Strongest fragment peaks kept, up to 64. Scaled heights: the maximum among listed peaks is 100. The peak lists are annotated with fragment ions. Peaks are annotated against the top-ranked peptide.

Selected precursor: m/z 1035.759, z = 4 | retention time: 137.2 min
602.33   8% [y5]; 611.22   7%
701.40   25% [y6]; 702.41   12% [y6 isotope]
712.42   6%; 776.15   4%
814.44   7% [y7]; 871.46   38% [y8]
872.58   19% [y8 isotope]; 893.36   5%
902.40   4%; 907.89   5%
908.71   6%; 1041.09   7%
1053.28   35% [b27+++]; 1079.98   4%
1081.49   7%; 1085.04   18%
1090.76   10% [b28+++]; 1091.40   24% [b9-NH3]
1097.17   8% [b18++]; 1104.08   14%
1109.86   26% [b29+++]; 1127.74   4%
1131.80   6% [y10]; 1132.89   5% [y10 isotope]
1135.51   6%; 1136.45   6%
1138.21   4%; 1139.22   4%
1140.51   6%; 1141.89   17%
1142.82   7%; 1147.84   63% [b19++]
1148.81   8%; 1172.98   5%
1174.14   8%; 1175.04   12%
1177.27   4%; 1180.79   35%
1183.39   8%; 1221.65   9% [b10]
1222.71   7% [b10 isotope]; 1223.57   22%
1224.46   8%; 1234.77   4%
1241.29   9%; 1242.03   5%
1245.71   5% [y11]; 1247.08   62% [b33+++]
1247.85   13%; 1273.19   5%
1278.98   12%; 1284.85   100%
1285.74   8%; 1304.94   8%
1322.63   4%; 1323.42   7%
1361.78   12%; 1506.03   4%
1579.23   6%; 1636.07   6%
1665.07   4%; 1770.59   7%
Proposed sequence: DNPYSHHQEIPSYSFNYLTADQLSSNFIGIVQAIDR
P(correct): 0.90
Modifications: none; Molecular formula: C185H271N49O60; Calculated mass: 4138.9661 Da; Intensity explained: 44%; Bond coverage: 11 of 35; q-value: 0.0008; Organism: Bdellovibrio bacteriovorus; Measured neutral mass: 4139.007 Da

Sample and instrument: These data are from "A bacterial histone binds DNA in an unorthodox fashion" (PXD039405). Sample conditions: organism: Bdellovibrio bacteriovorus; material: cells; extract: sucrose gradient top fraction (soluble cytosolic proteins); method: LTQ Orbitrap Velos, CID, 120 min stepped gradient. The protein sample was treated with trypsin for digestion. Fragmentation: CID. The fragment scans are low resolution (about ±0.5 m/z).